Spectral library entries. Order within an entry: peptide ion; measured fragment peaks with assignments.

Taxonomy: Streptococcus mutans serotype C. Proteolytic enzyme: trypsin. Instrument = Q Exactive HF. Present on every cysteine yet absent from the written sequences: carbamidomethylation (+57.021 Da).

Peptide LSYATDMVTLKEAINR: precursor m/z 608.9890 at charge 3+
	129.102	12
	136.075	100 "immonium Y"
	147.113	8
	173.128	26 "a2"
	201.124	29 "b2"
	207.115	8 "internal-YA-CO"
	216.098	12
	223.108	16 "internal-SY-CO"
	235.108	8 "internal-YA"
	239.095	11
	251.101	15 "internal-SY"
	288.120	9 "internal-ATD"
	303.645	16
	397.184	9
	473.285	13 "y4"
	587.838	9 "y10++"
	602.326	41 "y5"
	684.345	29
	695.871	25 "y12++"
	716.461	11
	725.352	38
	726.383	10
	730.422	49 "y6"
	731.394	16 "y13++"
	797.428	26
	813.426	10
	843.504	28 "y7"
	893.445	14
	944.554	84 "y8"
	945.545	30
	1043.609	42 "y9"
	1174.652	11 "y10"
	1289.671	13 "y11"
	1390.727	11 "y12"
Estimated probability: 99%